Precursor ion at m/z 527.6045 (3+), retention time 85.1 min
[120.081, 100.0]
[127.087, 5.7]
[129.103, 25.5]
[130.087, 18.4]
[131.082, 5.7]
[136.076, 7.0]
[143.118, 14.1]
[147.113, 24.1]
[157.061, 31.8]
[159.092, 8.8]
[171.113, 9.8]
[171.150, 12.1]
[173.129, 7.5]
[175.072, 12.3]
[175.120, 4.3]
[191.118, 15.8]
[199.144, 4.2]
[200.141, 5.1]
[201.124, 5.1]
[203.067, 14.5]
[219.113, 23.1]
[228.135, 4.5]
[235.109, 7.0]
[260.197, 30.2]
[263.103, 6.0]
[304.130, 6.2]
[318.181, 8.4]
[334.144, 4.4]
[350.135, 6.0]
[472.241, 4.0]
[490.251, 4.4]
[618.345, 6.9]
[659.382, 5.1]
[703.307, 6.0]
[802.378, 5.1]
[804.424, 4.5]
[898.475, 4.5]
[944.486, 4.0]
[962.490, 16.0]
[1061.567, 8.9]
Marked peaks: 147.113 y1+ +K, 260.197 y2+ +I, 490.251 y4+ +DD, 618.345 y5+ +K, 804.424 y6+ +W, 962.490 y8+ +GT, 1061.567 y9+ +V, 203.067 b2+ +SD, 350.135 b3+ +F, 129.103 y1-H2O+, 130.087 y1-NH3+, 472.241 y4-H2O+, 944.486 y8-H2O+, 175.072 a2+, 143.118 int(AV-CO), 171.113 int(AV), 171.150 int(VV-CO), 191.118 int(FA-CO), 199.144 int(VV), 219.113 int(FA), 235.109 int(DF-CO), 263.103 int(DF), 318.181 int(FAV), 120.081 F immonium, 159.092 W immonium
Candidate: SDFAVVGTWKDDIK
Confidence: near certain
Mods: none
Monoisotopic mass: 1579.7882 Da
Bond coverage: 9 of 13
Measured neutral mass: 1579.792 Da

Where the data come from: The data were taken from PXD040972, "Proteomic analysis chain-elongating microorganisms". Conditions of this sample: organism: Clostridium kluyveri-dominated enrichment culture; material: cell pellet; medium: mineral medium. The protease here was trypsin. The spectra come from Q Exactive, and fragmentation was by HCD.